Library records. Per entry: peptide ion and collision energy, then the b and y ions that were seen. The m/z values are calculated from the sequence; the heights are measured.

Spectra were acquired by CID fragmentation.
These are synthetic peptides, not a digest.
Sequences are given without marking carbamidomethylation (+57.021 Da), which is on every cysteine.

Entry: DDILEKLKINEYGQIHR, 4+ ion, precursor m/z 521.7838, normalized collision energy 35
156.593 13 y2++
175.119 84 y1+
185.112 75 y4+++
204.119 6 y5+++
213.135 40 y3++
231.061 86 b2+
258.473 6 y6+++
277.164 28 y4++
301.487 2 y7+++
305.675 74 y5++
312.178 222 y2+
339.502 21 y8+++
344.145 179 b3+
356.882 43 b9+++
377.196 38 y9+++
387.206 120 y6++
414.229 23 b7++
419.895 87 y10+++
425.262 319 y3+
437.910 28 b11+++
451.728 33 y7++
457.229 115 b4+
457.589 115 y11+++
478.277 122 b8++
492.264 178 b12+++
500.288 321 y12+++
508.749 143 y8++
534.819 39 b9++
543.302 119 y13+++
553.320 106 y4+
565.291 151 y9++
580.997 557 y14+++
586.272 58 b5+
591.652 24 b15+++
610.342 256 y5+
618.691 999 y15+++
629.339 48 y10++
637.339 73 b16+++
656.361 112 b11++
657.034 193 y16+++
685.881 114 y11++
714.367 17 b6+
737.893 51 b12++
749.928 155 y12++
766.404 45 b13++
773.405 53 y6+
814.449 91 y13++
827.451 45 b7+
830.433 111 b14++
886.975 21 b15++
902.448 13 y7+
927.533 2 y15++
955.505 30 b16++
955.546 30 b8+
985.047 1 y16++
1016.491 5 y8+
1068.630 6 b9+
1129.575 1 y9+
1311.715 1 b11+

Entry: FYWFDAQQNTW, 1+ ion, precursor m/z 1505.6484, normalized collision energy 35
420.188 2 y3+
497.218 32 b3+
548.246 39 y4+
644.287 35 b4+
676.305 130 y5+
747.342 59 y6+
759.314 72 b5+
830.351 170 b6+
862.369 43 y7+
958.409 458 b7+
1009.437 121 y8+
1086.468 623 b8+
1195.517 372 y9+
1200.511 384 b9+
1301.559 999 b10+
1358.580 15 y10+

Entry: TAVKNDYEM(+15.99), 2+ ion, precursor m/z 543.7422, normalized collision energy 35
166.053 313 y1+
173.092 133 b2+
257.653 3 b5++
272.160 80 b3+
295.096 161 y2+
315.166 21 b6++
396.698 65 b7++
400.255 53 b4+
408.166 37 y6++
457.700 318 y7++
458.159 318 y3+
461.219 326 b8++
493.218 114 y8++
514.298 135 b5+
573.186 48 y4+
629.325 118 b6+
687.229 152 y5+
792.389 440 b7+
815.324 312 y6+
914.392 494 y7+
921.431 999 b8+
985.430 11 y8+

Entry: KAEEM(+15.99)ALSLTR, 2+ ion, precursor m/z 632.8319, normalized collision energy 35
200.139 82 b2+
276.167 140 y2+
295.187 9 y5++
303.134 8 b5++
329.182 142 b3+
389.251 206 y3+
395.194 73 b7++
404.223 21 y7++
458.225 227 b4+
468.745 29 y8++
476.283 747 y4+
495.252 7 b9++
533.266 23 y9++
568.784 95 y10++
589.367 421 y5+
605.260 80 b5+
660.404 509 y6+
676.297 67 b6+
789.381 318 b7+
807.439 656 y7+
876.413 78 b8+
936.482 536 y8+
989.497 131 b9+
1065.525 668 y9+
1090.545 156 b10+
1136.562 999 y10+

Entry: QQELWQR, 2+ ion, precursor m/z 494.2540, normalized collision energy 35
175.119 215 y1+
257.124 49 b2+
301.674 4 y4++
303.178 939 y2+
366.195 26 y5++
386.167 19 b3+
430.225 17 y6++
489.257 999 y3+
499.251 5 b4+
602.341 330 y4+
685.330 24 b5+
731.383 309 y5+
813.389 24 b6+
859.442 5 y6+

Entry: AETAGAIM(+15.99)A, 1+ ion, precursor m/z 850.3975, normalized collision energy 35
302.135 11 b3+
350.174 207 y3+
373.172 9 b4+
421.212 82 y4+
430.193 37 b5+
478.233 268 y5+
501.230 304 b6+
549.270 300 y6+
614.314 940 b7+
650.318 371 y7+
761.350 999 b8+
779.360 38 y8+